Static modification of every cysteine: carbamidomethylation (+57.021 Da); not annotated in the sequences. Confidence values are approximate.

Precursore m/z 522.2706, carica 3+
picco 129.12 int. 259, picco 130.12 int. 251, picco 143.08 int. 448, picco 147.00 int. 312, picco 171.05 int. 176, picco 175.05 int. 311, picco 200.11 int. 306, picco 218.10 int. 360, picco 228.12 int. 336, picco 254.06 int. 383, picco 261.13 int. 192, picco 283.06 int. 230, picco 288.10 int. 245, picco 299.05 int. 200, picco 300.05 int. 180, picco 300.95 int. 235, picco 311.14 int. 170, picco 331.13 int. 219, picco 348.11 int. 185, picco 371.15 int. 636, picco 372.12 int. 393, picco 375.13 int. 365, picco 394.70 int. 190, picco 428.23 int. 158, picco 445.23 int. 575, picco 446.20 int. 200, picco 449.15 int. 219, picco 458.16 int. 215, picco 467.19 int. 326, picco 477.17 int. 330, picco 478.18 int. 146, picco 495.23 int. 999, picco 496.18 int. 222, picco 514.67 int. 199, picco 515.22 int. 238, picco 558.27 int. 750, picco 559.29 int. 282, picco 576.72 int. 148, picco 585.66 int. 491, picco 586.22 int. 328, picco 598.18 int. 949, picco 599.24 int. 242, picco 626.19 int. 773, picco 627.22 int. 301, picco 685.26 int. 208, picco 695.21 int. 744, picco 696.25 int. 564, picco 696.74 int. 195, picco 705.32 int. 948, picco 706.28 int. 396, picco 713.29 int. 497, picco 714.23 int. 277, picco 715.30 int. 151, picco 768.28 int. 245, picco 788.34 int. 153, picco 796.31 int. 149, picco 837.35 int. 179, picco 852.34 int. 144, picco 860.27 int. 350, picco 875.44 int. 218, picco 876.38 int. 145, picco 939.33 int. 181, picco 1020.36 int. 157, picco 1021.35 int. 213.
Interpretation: RPGPSMSM(ox)FLNIAK [near certain]
Modified residues: oxidation on M8
Matched intensity: 46%
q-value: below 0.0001
Measured neutral mass: 1563.790 Da
Order taken from the database: R1-P2, P4-S5
Peak assignments:
picco 129.12 int. 259 a1 or y1-H2O, picco 130.12 int. 251 ?, picco 143.08 int. 448 ?, picco 147.00 int. 312 y1, picco 171.05 int. 176 ?, picco 175.05 int. 311 ?, picco 200.11 int. 306 y2-H2O, picco 218.10 int. 360 y2, picco 228.12 int. 336 ?, picco 254.06 int. 383 b2, picco 261.13 int. 192 ?, picco 283.06 int. 230 a3, picco 288.10 int. 245 ?, picco 299.05 int. 200 ?, picco 300.05 int. 180 ?, picco 300.95 int. 235 ?, picco 311.14 int. 170 b3, picco 331.13 int. 219 y3, picco 348.11 int. 185 b7-H2O++, picco 371.15 int. 636 ?, picco 372.12 int. 393 ?, picco 375.13 int. 365 ?, picco 394.70 int. 190 ?, picco 428.23 int. 158 ?, picco 445.23 int. 575 y4, picco 446.20 int. 200 y4 M+1, picco 449.15 int. 219 ?, picco 458.16 int. 215 ?, picco 467.19 int. 326 ?, picco 477.17 int. 330 b5-H2O, picco 478.18 int. 146 ?, picco 495.23 int. 999 b5, picco 496.18 int. 222 b5 M+1, picco 514.67 int. 199 ?, picco 515.22 int. 238 ?, picco 558.27 int. 750 y5, picco 559.29 int. 282 y5 M+1, picco 576.72 int. 148 ?, picco 585.66 int. 491 ?, picco 586.22 int. 328 ?, picco 598.18 int. 949 ?, picco 599.24 int. 242 ?, picco 626.19 int. 773 b6, picco 627.22 int. 301 b6 M+1, picco 685.26 int. 208 ?, picco 695.21 int. 744 ?, picco 696.25 int. 564 ?, picco 696.74 int. 195 ?, picco 705.32 int. 948 y6, picco 706.28 int. 396 y6 M+1, picco 713.29 int. 497 b7, picco 714.23 int. 277 b7 M+1, picco 715.30 int. 151 ?, picco 768.28 int. 245 ?, picco 788.34 int. 153 ?, picco 796.31 int. 149 ?, picco 837.35 int. 179 ?, picco 852.34 int. 144 y7, picco 860.27 int. 350 b8, picco 875.44 int. 218 ?, picco 876.38 int. 145 ?, picco 939.33 int. 181 y8, picco 1020.36 int. 157 ?, picco 1021.35 int. 213 ?.

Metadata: The specimen is from Trichodesmium erythraeum IMS101. Recorded for this sample: strain: IMS101. Proteins were cut into peptides with trypsin. The instrument used was Orbitrap Fusion. Expect fragment mass errors of up to 0.5 m/z.